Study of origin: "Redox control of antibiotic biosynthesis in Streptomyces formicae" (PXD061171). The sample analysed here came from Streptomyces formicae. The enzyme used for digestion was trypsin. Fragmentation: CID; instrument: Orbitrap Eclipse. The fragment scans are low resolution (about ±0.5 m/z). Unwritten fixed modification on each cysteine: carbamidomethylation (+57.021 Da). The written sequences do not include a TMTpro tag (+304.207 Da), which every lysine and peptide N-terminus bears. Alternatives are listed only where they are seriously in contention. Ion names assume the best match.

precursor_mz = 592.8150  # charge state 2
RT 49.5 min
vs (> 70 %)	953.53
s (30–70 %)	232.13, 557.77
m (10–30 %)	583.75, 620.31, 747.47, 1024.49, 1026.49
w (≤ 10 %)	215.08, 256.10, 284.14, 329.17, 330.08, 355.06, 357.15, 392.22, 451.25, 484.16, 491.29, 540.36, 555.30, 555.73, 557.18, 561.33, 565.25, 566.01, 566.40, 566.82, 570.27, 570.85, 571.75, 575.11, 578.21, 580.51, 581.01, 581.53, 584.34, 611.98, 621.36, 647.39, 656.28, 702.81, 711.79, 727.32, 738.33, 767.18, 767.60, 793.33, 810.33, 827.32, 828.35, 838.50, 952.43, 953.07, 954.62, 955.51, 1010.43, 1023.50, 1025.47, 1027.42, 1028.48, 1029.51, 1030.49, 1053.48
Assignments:
- 232.13: y2
- 565.25: y5
- 793.33: y7
- 392.22: b1
- 491.29: b2
- 620.31: b3
- 838.50: b5
- 953.53: b6
- 1010.43: b7
- 215.08: y2-NH3
- 329.17: y3-H2O
- 583.75: precursor-H2O 2+
- 621.36: b3 isotope
- 954.62: b6 isotope
ID: SVEFADGR
Match confidence: very high
Molecular formula: C45[13C]7H82N12[15N]2O17
Precursor mass error: -0.3 ppm
Explained intensity: 44%
Bonds covered: 6 of 7
Protein match: Ferredoxin reductase (KY5_1136c, A0A291Q3V5)
Protein's organism: Streptomyces formicae
Stretches of unproven order: F4-A5